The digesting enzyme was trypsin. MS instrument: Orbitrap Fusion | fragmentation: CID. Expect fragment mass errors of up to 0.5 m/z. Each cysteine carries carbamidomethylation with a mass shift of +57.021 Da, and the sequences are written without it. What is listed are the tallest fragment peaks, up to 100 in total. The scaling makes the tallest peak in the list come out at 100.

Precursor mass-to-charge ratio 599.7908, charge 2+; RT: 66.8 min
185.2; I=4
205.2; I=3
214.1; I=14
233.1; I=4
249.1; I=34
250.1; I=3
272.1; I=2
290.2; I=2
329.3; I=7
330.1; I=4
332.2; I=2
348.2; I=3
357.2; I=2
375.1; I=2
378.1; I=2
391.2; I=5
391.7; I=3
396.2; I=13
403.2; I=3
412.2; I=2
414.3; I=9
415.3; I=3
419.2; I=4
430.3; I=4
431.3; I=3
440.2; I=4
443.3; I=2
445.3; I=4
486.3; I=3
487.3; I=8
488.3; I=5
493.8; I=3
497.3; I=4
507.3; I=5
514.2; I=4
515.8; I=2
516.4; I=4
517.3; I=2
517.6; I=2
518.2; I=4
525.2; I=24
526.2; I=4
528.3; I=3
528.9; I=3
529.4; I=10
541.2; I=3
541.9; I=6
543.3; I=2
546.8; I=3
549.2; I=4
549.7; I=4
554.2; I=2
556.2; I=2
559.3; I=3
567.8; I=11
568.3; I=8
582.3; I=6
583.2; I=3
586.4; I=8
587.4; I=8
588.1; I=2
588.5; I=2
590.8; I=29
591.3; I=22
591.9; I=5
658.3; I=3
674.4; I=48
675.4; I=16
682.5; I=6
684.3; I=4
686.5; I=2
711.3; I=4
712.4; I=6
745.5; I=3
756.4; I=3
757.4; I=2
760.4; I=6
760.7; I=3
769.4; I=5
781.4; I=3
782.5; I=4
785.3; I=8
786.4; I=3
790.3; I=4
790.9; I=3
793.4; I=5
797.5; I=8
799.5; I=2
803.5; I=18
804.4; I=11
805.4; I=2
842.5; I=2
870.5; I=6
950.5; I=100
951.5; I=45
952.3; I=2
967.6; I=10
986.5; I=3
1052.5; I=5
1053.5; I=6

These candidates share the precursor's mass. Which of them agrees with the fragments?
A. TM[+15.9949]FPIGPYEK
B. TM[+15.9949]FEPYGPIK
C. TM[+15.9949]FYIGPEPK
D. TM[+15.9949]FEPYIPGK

Option B. The number of matched b and y ions is 7 for A, 12 for B, 7 for C and 10 for D.

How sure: almost certain
Peak labels: 357.2 [y(3)]; 414.3 [y(4)]; 674.4 [y(6)]; 803.5 [y(7)]; 950.5 [y(8)]; 249.1 [b(2)]; 396.2 [b(3)]; 525.2 [b(4)]; 785.3 [b(6)]; 842.5 [b(7)]; 1052.5 [b(9)]; 378.1 [b(3)-H2O]; 507.3 [b(4)-H2O]; 497.3 [a(4)]; 590.8 [p-H2O++]; 415.3 [y(4) isotope]; 526.2 [b(4) isotope]; 675.4 [y(6) isotope]; 804.4 [y(7) isotope]; 951.5 [y(8) isotope]